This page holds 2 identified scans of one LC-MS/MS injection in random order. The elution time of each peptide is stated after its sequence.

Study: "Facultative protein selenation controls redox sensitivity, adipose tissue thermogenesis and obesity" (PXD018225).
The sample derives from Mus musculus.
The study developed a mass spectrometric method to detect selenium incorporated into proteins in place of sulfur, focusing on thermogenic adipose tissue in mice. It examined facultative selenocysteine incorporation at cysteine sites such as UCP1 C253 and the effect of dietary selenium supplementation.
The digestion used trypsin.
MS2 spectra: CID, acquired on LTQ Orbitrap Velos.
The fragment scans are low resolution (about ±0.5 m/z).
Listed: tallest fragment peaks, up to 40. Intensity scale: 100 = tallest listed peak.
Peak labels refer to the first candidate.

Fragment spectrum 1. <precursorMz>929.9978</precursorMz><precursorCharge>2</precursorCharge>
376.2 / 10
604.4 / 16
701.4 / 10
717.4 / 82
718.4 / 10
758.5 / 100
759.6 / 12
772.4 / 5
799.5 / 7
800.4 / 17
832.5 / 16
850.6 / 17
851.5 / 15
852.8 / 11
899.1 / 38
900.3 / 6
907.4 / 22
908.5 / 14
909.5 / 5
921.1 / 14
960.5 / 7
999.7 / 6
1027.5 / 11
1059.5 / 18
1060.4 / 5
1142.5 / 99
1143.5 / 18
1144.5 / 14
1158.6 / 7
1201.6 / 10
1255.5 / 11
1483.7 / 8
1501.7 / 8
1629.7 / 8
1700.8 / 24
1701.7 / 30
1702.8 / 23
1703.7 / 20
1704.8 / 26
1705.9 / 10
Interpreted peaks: 376.2 -> y1 +K(tmt) | 604.4 -> y2 +C(nem) | 717.4 -> y3 +L | 832.5 -> y4 +D | 960.5 -> y5 +Q | 1059.5 -> y6 +V | 1158.6 -> y7 +V | 758.5 -> y8(2+) +K(tmt) | 701.4 -> b3 +C(nem)DK(tmt) | 800.4 -> b4 +V | 899.1 -> b5 +V | 1027.5 -> b6 +Q | 1142.5 -> b7 +D | 1255.5 -> b8 +L | 1483.7 -> b9 +C(nem) | 772.4 -> a4 | 921.1 -> p-H2O(2+) | 718.4 -> y3 iso1 | 900.3 -> b5 iso1 | 1060.4 -> y6 iso1 | 1143.5 -> b7 iso1
Plausible peptides:
1. C(nem)DK(tmt)VVQDLC(nem)K(tmt) | 0.99
RT (min): 67.5

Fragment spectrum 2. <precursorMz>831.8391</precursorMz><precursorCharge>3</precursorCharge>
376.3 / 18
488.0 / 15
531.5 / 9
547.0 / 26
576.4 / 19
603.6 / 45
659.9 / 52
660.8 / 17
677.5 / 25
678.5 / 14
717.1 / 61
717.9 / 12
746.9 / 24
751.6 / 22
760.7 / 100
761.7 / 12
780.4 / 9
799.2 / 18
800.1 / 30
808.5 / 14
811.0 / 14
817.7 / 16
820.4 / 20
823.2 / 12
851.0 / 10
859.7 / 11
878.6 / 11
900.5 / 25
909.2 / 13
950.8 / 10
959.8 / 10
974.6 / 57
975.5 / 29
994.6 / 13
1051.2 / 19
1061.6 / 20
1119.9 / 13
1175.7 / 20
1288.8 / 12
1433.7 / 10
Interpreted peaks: 376.3 -> y1 +K(tmt) | 576.4 -> y3 +SI | 677.5 -> y4 +T | 974.6 -> y7 +PTV | 488.0 -> y7(2+) | 1061.6 -> y8 +S | 531.5 -> y8(2+) | 1175.7 -> y9 +N | 1288.8 -> y10 +L | 547.0 -> b5(2+) | 603.6 -> b6(2+) +I | 659.9 -> b7(2+) +L | 717.1 -> b8(2+) +N | 760.7 -> b9(2+) +S | 859.7 -> b11(2+) +PT | 909.2 -> b12(2+) +V | 959.8 -> b13(2+) +T | 751.6 -> b9-H2O(2+) | 800.1 -> b10-H2O(2+) | 950.8 -> b13-H2O(2+) | 851.0 -> b11-NH3(2+) or b11-H2O(2+) | 900.5 -> b12-NH3(2+) or b12-H2O(2+) | 994.6 -> b14-NH3(2+) or b14-H2O(2+) | 678.5 -> y4 iso1 | 975.5 -> y7 iso1
Plausible peptides:
1. (tmt)-K(tmt)TQEFILNSPTVTSIK(tmt) | 0.99
RT (min): 59.6